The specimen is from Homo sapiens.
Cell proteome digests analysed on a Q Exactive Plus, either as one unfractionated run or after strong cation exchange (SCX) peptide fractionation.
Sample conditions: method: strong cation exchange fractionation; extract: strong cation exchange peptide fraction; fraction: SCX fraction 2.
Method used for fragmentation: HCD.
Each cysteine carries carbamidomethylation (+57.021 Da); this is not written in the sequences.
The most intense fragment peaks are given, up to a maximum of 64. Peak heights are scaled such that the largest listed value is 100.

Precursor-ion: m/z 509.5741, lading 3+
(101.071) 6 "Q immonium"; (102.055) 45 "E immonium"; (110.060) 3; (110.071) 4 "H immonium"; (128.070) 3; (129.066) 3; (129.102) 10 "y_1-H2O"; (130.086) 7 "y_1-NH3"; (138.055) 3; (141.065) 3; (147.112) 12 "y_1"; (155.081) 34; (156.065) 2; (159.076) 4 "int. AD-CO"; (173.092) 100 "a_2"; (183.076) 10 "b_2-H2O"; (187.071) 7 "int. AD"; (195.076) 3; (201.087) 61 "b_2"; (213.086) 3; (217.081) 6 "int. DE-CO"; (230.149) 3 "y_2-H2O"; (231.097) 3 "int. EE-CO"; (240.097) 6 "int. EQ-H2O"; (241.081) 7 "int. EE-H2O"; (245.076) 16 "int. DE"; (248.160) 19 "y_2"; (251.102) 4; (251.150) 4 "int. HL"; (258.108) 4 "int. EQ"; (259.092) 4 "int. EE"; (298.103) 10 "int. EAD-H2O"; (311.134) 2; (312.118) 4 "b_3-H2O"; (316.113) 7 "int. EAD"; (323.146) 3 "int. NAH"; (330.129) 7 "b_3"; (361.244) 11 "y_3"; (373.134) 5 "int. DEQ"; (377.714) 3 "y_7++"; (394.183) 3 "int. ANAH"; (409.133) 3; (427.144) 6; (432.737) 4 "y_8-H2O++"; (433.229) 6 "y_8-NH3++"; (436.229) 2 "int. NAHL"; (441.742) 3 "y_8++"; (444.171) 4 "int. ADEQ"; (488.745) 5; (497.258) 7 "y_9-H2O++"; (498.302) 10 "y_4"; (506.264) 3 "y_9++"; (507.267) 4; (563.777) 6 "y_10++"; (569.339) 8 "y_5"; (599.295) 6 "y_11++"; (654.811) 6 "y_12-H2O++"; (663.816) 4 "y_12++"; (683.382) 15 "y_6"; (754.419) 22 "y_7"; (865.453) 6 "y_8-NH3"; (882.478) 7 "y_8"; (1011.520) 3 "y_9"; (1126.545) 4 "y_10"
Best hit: AEEADEQANAHLTK
How sure: firm
Theoretical neutral mass: 1525.7009 Da
Error: -0.3 ppm
Protein: Myosin-3 (MYH3, P11055)
Observed mass: 1525.700 Da